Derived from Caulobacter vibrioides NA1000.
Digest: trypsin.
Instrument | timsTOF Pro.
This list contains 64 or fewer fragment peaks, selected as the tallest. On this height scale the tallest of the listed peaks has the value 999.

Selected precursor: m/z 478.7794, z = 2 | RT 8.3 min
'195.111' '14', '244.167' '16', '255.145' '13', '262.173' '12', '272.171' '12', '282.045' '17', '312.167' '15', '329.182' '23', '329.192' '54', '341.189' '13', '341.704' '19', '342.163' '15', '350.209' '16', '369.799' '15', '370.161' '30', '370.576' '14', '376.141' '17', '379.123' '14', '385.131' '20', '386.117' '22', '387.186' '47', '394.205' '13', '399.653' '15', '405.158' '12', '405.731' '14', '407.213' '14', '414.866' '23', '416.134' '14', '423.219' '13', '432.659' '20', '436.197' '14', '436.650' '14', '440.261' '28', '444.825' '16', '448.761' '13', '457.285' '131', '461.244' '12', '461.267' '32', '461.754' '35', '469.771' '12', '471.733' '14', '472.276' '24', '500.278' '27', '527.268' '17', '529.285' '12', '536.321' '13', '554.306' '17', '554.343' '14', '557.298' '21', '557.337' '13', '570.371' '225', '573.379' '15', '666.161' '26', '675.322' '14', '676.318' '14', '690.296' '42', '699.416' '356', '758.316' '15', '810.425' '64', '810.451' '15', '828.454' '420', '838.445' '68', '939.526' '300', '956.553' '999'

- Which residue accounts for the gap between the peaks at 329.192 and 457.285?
  Observed 128.093, residue mass 128.095, matched to lysine (K).

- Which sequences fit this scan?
  KEELKGPR
Match probability: 99%

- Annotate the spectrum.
  272.171: y2, 329.192: y3, 457.285: y4, 570.371: y5, 699.416: y6, 350.209: y6^2+, 828.454: y7, 387.186: b3, 255.145: y2-NH3, 312.167: y3-NH3, 440.261: y4-NH3, 810.451: y7-H2O, 370.161: b3-NH3, 469.771: prec-H2O^2+, 956.553: prec

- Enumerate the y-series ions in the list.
  y2, y3, y4, y5, y6 and y7.

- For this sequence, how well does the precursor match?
  Referenced to the computed m/z of 478.7798, the error is -0.9 ppm.

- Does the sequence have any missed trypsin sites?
  It contains 2, located after K1 and K5.